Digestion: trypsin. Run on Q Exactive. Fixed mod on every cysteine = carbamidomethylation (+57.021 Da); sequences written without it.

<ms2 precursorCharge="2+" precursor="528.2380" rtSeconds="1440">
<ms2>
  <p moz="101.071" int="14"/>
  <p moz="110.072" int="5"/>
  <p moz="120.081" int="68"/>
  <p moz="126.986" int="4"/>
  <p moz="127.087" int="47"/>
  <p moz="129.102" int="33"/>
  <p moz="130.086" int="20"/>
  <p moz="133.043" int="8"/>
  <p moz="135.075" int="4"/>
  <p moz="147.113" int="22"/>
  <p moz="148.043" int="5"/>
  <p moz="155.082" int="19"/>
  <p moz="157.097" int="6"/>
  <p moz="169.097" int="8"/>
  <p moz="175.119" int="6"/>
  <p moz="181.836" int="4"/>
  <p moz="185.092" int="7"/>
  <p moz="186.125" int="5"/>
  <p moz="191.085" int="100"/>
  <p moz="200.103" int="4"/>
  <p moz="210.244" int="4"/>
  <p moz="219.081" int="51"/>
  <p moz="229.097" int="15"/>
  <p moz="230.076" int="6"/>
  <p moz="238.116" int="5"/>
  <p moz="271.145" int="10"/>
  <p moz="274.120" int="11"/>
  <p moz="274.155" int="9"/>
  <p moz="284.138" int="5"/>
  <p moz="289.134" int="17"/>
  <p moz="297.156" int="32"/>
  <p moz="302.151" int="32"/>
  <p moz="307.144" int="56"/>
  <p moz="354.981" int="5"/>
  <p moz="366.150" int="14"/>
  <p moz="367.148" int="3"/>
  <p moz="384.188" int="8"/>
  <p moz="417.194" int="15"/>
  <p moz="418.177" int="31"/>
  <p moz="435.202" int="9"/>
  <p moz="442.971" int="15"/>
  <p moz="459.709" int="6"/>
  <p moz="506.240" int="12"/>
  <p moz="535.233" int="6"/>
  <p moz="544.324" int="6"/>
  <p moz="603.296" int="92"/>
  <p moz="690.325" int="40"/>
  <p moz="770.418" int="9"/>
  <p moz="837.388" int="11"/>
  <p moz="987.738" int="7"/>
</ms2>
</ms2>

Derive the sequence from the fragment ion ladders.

The precursor at m/z 528.2380 with charge 2+ has a neutral mass of 1054.461 Da.

The y series goes from the C-terminus, and its starting value is water plus a proton (19.018):
y1 147.113: +128.095 = K
y2 307.144: +160.031 = C(+57.02)
y3 435.202: +128.058 = Q
y4 506.240: +71.038 = A
y5 603.296: +97.056 = P
y6 690.325: +87.029 = S
y7 837.388: +147.063 = F
Remaining mass between the last y ion and MH+: 218.08 = a gap that fits A + M(+15.99), or M + S (order open)

b ions read from the N-terminal end; the starting point is a proton (1.007):
b2 219.081: +218.074 = a gap that fits A + M(+15.99), or M + S (order open)
b3 366.150: +147.069 = F

These singly charged ions give only part of the sequence: (218.074 Da)FSPAQCK.

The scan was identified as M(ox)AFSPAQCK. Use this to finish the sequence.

- M(ox)A: calculated 218.073, observed 218.074
Total: 1054.458 Da calculated, 1054.461 Da from the precursor.

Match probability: 0.99
Peak labels:
191.085 a2
603.296 y5
120.081 Imm-F
307.144 y2
219.081 b2
690.325 y6
129.102 y1-18
297.156 PAQ internal
302.151 y5(2+)
418.177 y3-17
147.113 y1
130.086 y1-17
155.082 b2-64
289.134 y2-18
417.194 y3-18
366.150 b3
101.071 Imm-Q
506.240 y4
837.388 y7
435.202 y3
169.097 PA internal
384.188 SPAQ internal
133.043 Imm-C(cam)
185.092 SP internal
157.097 SP-28 internal
200.103 AQ internal